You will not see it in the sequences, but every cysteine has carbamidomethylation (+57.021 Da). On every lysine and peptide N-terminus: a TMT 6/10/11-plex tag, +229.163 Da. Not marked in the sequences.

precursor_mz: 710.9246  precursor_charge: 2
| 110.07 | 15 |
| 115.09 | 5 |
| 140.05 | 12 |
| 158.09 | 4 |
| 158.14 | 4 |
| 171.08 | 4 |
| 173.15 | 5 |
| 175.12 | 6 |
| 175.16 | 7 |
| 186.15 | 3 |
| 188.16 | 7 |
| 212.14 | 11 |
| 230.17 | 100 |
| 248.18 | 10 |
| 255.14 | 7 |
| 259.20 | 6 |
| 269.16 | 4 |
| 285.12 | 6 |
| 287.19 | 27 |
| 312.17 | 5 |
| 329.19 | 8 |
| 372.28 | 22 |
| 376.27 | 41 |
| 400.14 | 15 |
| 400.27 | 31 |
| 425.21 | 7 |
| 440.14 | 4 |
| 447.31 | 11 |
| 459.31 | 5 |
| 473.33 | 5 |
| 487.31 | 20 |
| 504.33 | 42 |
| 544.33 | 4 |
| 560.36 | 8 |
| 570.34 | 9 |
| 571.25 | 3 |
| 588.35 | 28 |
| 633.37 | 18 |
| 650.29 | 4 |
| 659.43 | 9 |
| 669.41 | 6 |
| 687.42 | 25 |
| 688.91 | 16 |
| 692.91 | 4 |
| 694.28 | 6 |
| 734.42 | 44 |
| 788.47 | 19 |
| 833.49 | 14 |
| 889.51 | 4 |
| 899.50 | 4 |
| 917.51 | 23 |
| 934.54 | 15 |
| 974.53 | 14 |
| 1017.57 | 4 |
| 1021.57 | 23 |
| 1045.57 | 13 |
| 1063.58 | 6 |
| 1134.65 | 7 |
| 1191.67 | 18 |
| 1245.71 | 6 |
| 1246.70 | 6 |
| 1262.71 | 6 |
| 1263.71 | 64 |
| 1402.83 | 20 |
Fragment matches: 376.27 y1; 447.31 y2; 504.33 y3; 633.37 y4; 734.42 y5; 833.49 y6; 934.54 y7; 1021.57 y8; 1134.65 y9; 287.19 b1; 400.27 b2; 487.31 b3; 588.35 b4; 687.42 b5; 788.47 b6; 917.51 b7; 974.53 b8; 1045.57 b9; 570.34 b4-H2O; 669.41 b5-H2O; 899.50 b7-H2O; 259.20 a1; 372.28 a2; 459.31 a3; 560.36 a4; 659.43 a5; 889.51 a7; 1017.57 a9; 230.17 cleaved tag
Hits:
- GLSTVTEGAK	99%
Molecular formula: C56[13C]8H111N13[15N]2O20
Monoisotopic mass: 1419.8339 Da
Error: +0.5 ppm
Matched intensity: 65%
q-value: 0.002
Protein: Tyrosine-protein kinase ephrin type A/B receptor-like domain-containing protein (NEMVEDRAFT_v1g215021, A7SNM9)
Position in protein: 121-130
Organism: Nematostella vectensis
Observed mass: 1419.835 Da
Termini: one end was not made by the enzyme

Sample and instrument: Species: Nematostella vectensis. Sample conditions: material: decellularized mesoglea (extracellular matrix). Digestion was done with trypsin. Data were collected on Q Exactive.